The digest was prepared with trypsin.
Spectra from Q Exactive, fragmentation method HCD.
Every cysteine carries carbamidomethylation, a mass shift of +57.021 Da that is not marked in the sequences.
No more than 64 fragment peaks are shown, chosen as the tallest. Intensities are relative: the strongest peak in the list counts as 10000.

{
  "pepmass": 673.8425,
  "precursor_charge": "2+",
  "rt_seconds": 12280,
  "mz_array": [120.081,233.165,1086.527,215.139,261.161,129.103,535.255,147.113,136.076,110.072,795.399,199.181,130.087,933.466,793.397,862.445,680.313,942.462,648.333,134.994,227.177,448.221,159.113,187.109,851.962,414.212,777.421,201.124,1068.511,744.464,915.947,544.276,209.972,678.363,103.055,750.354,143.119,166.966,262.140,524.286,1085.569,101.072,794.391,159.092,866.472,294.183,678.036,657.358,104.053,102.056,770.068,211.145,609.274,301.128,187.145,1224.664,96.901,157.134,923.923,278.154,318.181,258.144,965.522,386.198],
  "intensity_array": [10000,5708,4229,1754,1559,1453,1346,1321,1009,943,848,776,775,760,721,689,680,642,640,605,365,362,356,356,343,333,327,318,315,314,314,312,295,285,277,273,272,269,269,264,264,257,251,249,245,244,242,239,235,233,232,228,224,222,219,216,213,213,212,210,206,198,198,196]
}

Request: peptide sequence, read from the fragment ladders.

Since the precursor at m/z 673.8425 has charge 2+, its neutral mass is 1345.670 Da.

y ions: C-terminus first, starting mass water plus a proton (19.018):
y1 147.113: +128.095 = K
y2 262.140: +115.027 = D
y3 448.221: +186.081 = W
y4 535.255: +87.034 = S
y5 648.333: +113.078 = L/I
y6 795.399: +147.066 = F
y7 942.462: +147.063 = F
y9 1086.527: +144.065 = possibly G + S
From the final y ion to the whole peptide (MH+): 260.15 = possibly F + L/I

b fragments, read from the N-terminus, starting with one proton (1.007):
b2 261.161: +260.154 = possibly F + L/I
b3 318.181: +57.020 = G

Between the cleavages of b 318.181 and y 942.462, by the precursor mass: 87.04 = S

These singly charged ions give only part of the sequence: <260.154>GSFFLSWDK. Leu and Ile weigh the same, so both are written L.

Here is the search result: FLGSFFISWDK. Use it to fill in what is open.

260.154 Da is FL, whose residues add up to 260.152.
The peptide's calculated mass is 1345.671 Da.

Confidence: 0.99
Matched peaks: 120.08 -> imm F; 129.10 -> y1-H2O; 130.09 -> y1-NH3; 147.11 -> y1; 159.09 -> imm W; 201.12 -> internal IS; 233.17 -> a2; 258.14 -> internal LGS; 261.16 -> b2; 262.14 -> y2; 318.18 -> b3; 448.22 -> y3; 535.26 -> y4; 648.33 -> y5; 795.40 -> y6; 942.46 -> y7; 1068.51 -> y9-H2O; 1086.53 -> y9